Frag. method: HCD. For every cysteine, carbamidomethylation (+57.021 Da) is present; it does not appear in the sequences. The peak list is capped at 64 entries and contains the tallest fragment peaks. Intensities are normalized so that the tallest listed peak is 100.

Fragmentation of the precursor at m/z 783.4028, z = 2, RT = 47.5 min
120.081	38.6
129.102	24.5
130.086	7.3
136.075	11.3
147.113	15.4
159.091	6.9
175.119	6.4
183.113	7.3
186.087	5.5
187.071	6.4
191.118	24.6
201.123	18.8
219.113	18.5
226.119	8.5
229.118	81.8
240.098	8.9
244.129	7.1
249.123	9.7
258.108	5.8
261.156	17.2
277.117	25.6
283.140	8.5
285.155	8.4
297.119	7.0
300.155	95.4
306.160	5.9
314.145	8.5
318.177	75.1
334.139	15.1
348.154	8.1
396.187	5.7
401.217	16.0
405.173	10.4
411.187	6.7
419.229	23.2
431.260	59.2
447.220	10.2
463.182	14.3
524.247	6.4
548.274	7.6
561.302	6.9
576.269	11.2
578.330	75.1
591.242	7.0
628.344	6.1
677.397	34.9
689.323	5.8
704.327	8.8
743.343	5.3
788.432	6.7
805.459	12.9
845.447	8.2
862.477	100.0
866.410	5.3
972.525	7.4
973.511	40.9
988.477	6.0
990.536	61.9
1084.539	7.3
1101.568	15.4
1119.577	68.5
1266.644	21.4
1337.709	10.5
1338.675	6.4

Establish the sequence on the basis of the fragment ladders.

In neutral form, the 2+ precursor at m/z 783.4028 has a mass of 1564.791 Da.

For the y series, read from the C-terminus and start from water plus a proton (19.018):
y1 147.113: +128.095 = K
y2 261.156: +114.043 = N
y3 318.177: +57.021 = G
y4 431.260: +113.083 = L/I
y5 578.330: +147.070 = F
y6 677.397: +99.067 = V
y7 805.459: +128.062 = Q
y8 862.477: +57.018 = G
y9 990.536: +128.059 = Q
y10 1119.577: +129.041 = E
y11 1266.644: +147.067 = F
The whole peptide (MH+) lies 299.15 above the last y ion, matching a gap consistent with L/I + W

Here is the b series, read from the N-terminus and starting from a proton (1.007):
b2 229.118: +228.111 = a gap consistent with D + L/I, or E + V, or M + P
b3 300.155: +71.037 = A
b4 447.220: +147.065 = F
b5 576.269: +129.049 = E
b6 704.327: +128.058 = Q
b 988.477: +284.150 = a gap consistent with Q + R

Result: [228.111 Da]AFEQGQVFLGNK, incomplete where a mass is shown. L = Leu or Ile.

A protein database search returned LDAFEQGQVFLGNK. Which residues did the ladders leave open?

228.111 Da is LD, whose residues add up to 228.111.
The whole peptide comes to 1564.789 Da, against 1564.791 measured.

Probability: 99%
Fragment ions: 120.081 F immonium, 129.102 y1-H2O, 130.086 y1-NH3, 147.113 y1, 186.087 internal QG, 187.071 internal DA, 191.118 internal AF-CO, 201.123 a2, 219.113 internal AF, 229.118 b2, 240.098 internal EQ-H2O, 244.129 y2-NH3, 249.123 internal FE-CO, 258.108 internal EQ, 261.156 y2, 277.117 internal FE, 285.155 internal GQV, 300.155 b3, 314.145 internal QGQ, 318.177 y3, 334.139 internal DAF, 348.154 internal AFE, 405.173 internal FEQ, 419.229 a4, 431.260 y4, 447.220 b4, 463.182 internal DAFE, 548.274 a5, 561.302 y5-NH3, 576.269 b5, 578.330 y5, 677.397 y6, 704.327 b6, 788.432 y7-NH3, 805.459 y7, 845.447 y8-NH3, 862.477 y8, 973.511 y9-NH3, 988.477 b9, 990.536 y9, 1101.568 y10-H2O, 1119.577 y10, 1266.644 y11